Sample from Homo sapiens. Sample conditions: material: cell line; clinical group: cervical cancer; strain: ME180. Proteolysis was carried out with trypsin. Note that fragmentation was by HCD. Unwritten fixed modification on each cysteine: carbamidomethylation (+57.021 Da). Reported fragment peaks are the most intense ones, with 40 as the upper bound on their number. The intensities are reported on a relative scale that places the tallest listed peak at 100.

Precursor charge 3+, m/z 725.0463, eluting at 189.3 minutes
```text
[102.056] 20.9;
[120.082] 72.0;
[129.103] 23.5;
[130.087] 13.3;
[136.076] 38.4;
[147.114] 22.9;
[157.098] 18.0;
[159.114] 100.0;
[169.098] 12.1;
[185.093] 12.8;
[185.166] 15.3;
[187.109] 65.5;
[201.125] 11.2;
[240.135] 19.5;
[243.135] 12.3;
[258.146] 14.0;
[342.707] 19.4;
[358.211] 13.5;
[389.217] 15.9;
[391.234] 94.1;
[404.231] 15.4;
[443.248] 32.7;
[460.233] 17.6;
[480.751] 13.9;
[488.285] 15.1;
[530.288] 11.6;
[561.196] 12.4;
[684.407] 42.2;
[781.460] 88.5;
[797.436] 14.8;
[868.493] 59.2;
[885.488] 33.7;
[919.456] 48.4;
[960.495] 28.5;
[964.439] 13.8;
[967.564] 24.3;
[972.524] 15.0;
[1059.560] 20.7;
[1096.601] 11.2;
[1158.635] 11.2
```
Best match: SVSGLDSFGNLEVSPPVVANGK
P(correct): 90%
Competing matches: none found
PTMs: none
Elemental formula: C95H153N25O33
Error: +5.0 ppm
Protein: Protein-arginine deiminase type-3 (PADI3, Q9ULW8)
Species: Homo sapiens
Neutral mass: 2172.117 Da
Residues whose order the peaks leave open: S1-V2, S3-N10, P16-V17, A19-G21
Identified fragments: 102.056 = Imm-E, 120.082 = Imm-F, 129.103 = y1-H2O, 130.087 = y1-NH3, 147.114 = y1, 157.098 = int(SP-CO), 159.114 = a2, 169.098 = b2-H2O, 185.093 = int(SP), 187.109 = b2, 240.135 = int(SGL-H2O), 243.135 = int(LE), 258.146 = int(SGL), 342.707 = y7^2+, 389.217 = y4, 391.234 = y8^2+, 488.285 = y5, 684.407 = y7, 781.460 = y8, 868.493 = y9, 964.439 = b10, 967.564 = y10, 1096.601 = y11